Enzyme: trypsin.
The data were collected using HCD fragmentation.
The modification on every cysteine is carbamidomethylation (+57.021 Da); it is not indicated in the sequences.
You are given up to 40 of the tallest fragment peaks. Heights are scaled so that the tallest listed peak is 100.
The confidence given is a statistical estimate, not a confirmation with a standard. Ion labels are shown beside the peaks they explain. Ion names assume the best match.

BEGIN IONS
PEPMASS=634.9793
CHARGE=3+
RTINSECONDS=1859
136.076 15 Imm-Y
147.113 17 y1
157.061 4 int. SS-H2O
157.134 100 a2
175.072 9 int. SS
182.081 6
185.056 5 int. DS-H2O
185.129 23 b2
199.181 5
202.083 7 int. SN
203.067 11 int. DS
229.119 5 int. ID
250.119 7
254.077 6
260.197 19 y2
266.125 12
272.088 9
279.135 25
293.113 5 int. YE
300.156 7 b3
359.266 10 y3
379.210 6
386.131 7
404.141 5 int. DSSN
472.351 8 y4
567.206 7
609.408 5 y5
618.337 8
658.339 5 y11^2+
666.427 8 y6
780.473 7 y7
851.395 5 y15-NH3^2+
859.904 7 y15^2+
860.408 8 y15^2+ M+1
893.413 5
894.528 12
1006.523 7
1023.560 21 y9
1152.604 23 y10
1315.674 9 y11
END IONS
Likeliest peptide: AIDSSNYEENNGHLVIK
Confidence: 99%
Other candidates: none
PTMs: none
Elemental formula: C81H127N23O30
Error: +2.2 ppm
Intensity explained: 74%
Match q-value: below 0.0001
Order not shown by the fragments: A1-I2, S4-N6, E9-N10